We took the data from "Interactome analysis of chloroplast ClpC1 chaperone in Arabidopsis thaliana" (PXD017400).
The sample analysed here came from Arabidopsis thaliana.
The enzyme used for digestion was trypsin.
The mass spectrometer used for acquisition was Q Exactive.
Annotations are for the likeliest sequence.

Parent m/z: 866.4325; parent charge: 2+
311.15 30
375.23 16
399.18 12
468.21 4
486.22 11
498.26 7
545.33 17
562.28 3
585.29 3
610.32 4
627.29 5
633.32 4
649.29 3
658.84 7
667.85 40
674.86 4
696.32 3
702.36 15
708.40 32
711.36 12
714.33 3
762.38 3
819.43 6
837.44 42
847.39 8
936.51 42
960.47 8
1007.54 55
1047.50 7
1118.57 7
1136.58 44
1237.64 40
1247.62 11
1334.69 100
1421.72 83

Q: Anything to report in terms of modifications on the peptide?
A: No reportable modification.

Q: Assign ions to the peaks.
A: 545.33: y5 | 708.40: y6 +Y | 837.44: y7 +E | 936.51: y8 +V | 1007.54: y9 +A | 1136.58: y10 +E | 1237.64: y11 +T | 1334.69: y12 +P | 667.85: y12++ | 1421.72: y13 +S | 711.36: y13++ | 819.43: y7-H2O | 1118.57: y10-H2O | 610.32: y11-H2O++ | 658.84: y12-H2O++ | 702.36: y13-H2O++ | 498.26: int. PTEAV

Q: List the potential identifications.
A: YFSPTEAVEYGIIDK
Probability correct: 99%